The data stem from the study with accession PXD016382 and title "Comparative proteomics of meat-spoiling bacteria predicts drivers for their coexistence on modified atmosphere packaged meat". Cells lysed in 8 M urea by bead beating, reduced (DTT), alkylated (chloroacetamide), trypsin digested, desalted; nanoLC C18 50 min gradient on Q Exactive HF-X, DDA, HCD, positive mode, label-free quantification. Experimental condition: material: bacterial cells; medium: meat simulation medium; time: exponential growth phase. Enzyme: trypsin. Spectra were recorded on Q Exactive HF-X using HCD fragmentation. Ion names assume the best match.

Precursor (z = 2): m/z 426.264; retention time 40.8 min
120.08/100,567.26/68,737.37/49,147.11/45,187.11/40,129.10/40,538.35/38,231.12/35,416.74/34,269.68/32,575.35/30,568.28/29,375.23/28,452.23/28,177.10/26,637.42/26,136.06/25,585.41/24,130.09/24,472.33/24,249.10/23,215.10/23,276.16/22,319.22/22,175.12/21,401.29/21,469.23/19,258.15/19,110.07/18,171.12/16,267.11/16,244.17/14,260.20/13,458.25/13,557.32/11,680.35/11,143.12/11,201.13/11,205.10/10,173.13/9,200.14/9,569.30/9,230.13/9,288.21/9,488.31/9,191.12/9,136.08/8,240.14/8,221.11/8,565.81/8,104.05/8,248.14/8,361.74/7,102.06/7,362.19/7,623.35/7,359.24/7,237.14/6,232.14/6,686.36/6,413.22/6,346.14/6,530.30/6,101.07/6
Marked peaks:
  175.12 y1 +R
  288.21 y2 +I
  401.29 y3 +L
  538.35 y4 +H
  269.68 y4(2+)
  637.42 y5 +V
  319.22 y5(2+)
  215.10 b2 +DV
  187.11 a2
  110.07 H immonium
Hits:
* DVVHLIR (98%)
Explained intensity: 20%